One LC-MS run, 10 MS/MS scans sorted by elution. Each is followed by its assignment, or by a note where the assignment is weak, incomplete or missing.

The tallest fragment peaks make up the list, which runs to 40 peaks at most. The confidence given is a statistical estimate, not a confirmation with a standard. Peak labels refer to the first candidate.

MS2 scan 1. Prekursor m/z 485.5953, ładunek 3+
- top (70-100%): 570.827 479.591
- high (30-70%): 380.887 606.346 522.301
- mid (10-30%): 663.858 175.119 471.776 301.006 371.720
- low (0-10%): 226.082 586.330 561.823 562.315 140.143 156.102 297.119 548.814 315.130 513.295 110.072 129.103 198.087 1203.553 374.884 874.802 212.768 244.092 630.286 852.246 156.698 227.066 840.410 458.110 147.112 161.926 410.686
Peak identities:
175.119 y1 +R
586.330 y5
371.720 y6++ +R
471.776 y7++ +K[Lactyl]
522.301 y8++ +T
570.827 y9++ +P
380.887 y9+++
606.346 y10++ +A
663.858 y11++ +D
244.092 b2 +QD
315.130 b3 +A
513.295 y8-H2O++
561.823 y9-H2O++
562.315 y9-NH3++
226.082 b2-H2O
227.066 b2-NH3
297.119 b3-H2O
479.591 prec-H2O+++
Match: QDAPTK[Lactyl]RPNTVR
Chance of being right: 0.90
Modified residues: lactylation on K6

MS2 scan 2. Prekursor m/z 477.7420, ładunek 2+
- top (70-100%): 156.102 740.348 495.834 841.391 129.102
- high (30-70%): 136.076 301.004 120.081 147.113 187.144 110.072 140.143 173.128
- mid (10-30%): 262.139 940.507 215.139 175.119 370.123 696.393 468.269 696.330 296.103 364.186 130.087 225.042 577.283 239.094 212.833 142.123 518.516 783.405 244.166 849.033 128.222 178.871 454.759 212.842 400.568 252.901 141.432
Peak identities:
147.113 y1 +K
262.139 y2 +D
577.283 y4 +K[Lactyl]D
740.348 y5 +Y
841.391 y6 +T
215.139 b2 +LT
129.102 y1-H2O
130.087 y1-NH3
187.144 a2
136.076 imm Y
Match: LTYK[Lactyl]DDK
Chance of being right: 0.90
Modified residues: lactylation on K4; Source protein: Opioid-binding protein/cell adhesion molecule (LOC113205461, A0A6J1S6Q6); Location: 99-105

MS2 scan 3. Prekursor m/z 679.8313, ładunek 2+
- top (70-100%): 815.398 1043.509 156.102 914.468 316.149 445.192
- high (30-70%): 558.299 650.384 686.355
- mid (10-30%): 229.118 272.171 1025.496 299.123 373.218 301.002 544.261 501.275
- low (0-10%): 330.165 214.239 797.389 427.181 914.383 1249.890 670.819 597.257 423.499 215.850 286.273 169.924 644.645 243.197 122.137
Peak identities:
272.171 y2 +PR
373.218 y3 +T
501.275 y5 +GA
558.299 y6 +G
686.355 y7 +Q
815.398 y8 +E
914.468 y9 +V
1043.509 y10 +E
316.149 b2 +DK[Lactyl]
445.192 b3 +E
544.261 b4 +V
797.389 y8-H2O
1025.496 y10-H2O
299.123 b2-NH3
427.181 b3-H2O
670.819 prec-H2O++
229.118 EV internal
330.165 K[Lactyl]E internal
Match: DK[Lactyl]EVEQGGATPR
Chance of being right: 0.90
Modified residues: lactylation on K2

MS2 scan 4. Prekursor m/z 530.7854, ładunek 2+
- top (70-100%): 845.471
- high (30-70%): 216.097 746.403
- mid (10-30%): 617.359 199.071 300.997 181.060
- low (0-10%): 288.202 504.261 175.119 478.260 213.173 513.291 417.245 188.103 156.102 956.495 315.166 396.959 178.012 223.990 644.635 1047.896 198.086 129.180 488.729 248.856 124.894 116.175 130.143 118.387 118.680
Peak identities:
175.119 y1 +R
288.202 y2 +L
417.245 y3 +E
617.359 y4 +K[Lactyl]
746.403 y5 +E
845.471 y6 +V
216.097 b2 +SQ
315.166 b3 +V
956.495 y7-NH3
478.260 y7-H2O++
198.086 b2-H2O
199.071 b2-NH3
188.103 a2
Match: SQVEK[Lactyl]ELR
Chance of being right: 0.90
Modified residues: lactylation on K5

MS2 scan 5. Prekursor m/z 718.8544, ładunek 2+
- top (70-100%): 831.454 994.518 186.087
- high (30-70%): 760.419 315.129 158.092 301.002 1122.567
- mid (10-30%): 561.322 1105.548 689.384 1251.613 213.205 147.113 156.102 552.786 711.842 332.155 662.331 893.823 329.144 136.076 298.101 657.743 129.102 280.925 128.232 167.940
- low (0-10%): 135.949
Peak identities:
147.113 y1 +K
561.322 y4 +DK[Lactyl]V
689.384 y5 +Q
760.419 y6 +A
831.454 y7 +A
994.518 y8 +Y
1122.567 y9 +Q
1251.613 y10 +E
186.087 b2 +NA
315.129 b3 +E
129.102 y1-H2O
1105.548 y9-NH3
552.786 y9-H2O++
298.101 b3-NH3
158.092 a2
329.144 AEQ internal
136.076 imm Y
Match: NAEQYAAQDK[Lactyl]VK
Chance of being right: 0.90
Modified residues: lactylation on K10

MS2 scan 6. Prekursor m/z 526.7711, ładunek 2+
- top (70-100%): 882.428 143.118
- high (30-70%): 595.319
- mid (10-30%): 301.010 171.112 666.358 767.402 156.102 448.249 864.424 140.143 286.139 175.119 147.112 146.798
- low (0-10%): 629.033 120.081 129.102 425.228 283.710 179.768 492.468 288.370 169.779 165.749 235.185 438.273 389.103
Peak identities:
175.119 y1 +R
448.249 y4 +SSV
595.319 y5 +F
666.358 y6 +A
767.402 y7 +T
882.428 y8 +D
171.112 b2 +AV
286.139 b3 +D
864.424 y8-H2O
143.118 a2
120.081 imm F
Match: AVDTAFSSVR
Chance of being right: 0.99
Modified residues: none

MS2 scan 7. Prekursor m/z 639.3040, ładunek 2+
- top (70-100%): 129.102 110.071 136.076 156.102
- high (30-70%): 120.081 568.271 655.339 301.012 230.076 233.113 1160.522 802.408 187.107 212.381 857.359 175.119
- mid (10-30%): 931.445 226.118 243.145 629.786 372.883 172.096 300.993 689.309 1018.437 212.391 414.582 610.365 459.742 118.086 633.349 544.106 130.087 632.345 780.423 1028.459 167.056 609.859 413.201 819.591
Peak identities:
118.086 y1 +V
233.113 y2 +D
243.145 b2 +KN
655.339 b5 +PK[Lactyl]D
802.408 b6 +F
931.445 b7 +E
1160.522 b9 +ND
1018.437 y8-NH3
226.118 b2-NH3
1028.459 b8-NH3
413.201 PK[Lactyl]D internal
689.309 PK[Lactyl]DFE internal
120.081 imm F
Match: KNPK[Lactyl]DFENDV
Chance of being right: 0.90
Modified residues: lactylation on K4; Source protein: Cytochrome b-c1 complex subunit 8 (LOC113205591, A0A6J1S7P2); Location: 80-89

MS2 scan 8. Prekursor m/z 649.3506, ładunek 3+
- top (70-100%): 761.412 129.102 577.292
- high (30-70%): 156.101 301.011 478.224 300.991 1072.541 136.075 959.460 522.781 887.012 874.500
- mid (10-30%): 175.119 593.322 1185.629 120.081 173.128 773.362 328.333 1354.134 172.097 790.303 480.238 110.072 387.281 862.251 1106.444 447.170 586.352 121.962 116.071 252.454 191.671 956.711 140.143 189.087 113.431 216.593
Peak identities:
175.119 y1 +R
478.224 y4 +TSD
577.292 y5 +V
761.412 y7 +IA
874.500 y8 +L
189.087 b2 +ST
447.170 b4 +EE
959.460 b8
480.238 b8++
1072.541 b9 +L
1185.629 b10 +L
593.322 b10++
Match: STEEKPSK[Lactyl]LLIAVTSDR
Chance of being right: 0.90
Modified residues: lactylation on K8

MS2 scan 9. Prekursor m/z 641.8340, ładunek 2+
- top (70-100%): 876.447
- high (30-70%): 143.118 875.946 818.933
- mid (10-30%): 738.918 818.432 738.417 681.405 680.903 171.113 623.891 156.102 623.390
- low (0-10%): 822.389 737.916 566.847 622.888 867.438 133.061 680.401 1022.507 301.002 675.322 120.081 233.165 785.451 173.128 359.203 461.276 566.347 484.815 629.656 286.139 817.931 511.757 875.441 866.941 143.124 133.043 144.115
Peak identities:
359.203 y3 +PSR
675.322 y6 +GMQ
822.389 y7 +F
1022.507 y8 +K[Lactyl]
511.757 y8++
461.276 b3 +FLK[Lactyl]
233.165 a2
120.081 imm F
Match: FLK[Lactyl]FGMQPSR
Chance of being right: 0.40

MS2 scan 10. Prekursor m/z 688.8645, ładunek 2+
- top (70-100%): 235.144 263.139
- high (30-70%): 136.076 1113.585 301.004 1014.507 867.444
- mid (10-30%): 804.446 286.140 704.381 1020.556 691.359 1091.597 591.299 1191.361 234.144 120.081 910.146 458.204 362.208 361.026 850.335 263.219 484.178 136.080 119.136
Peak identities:
591.299 y4
704.381 y5 +I
867.444 y6 +Y
1014.507 y7 +F
1113.585 y8 +V
263.139 b2 +YV
362.208 b3 +V
235.144 a2
120.081 imm F
136.076 imm Y
Match: YVVFYIK[Lactyl]DEK at M+1
Chance of being right: 0.55
Not ruled out: YVVFYIKDEK[Lactyl] at M+1 [0.20]
Too few site-determining ions to place the modification firmly.

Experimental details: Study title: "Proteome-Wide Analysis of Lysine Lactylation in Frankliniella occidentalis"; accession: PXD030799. Origin (species): Frankliniella sp. BIOUG14947-G11. Whole thrips ground in liquid nitrogen, urea lysis, TCA precipitation, trypsin digestion, anti-L-lactyllysine antibody immunoaffinity enrichment; nanoLC reversed-phase C18, 60 min gradient, Orbitrap data-dependent MS/MS (HCD). Proteins were digested with trypsin. Run on Q Exactive HF, fragmented with HCD.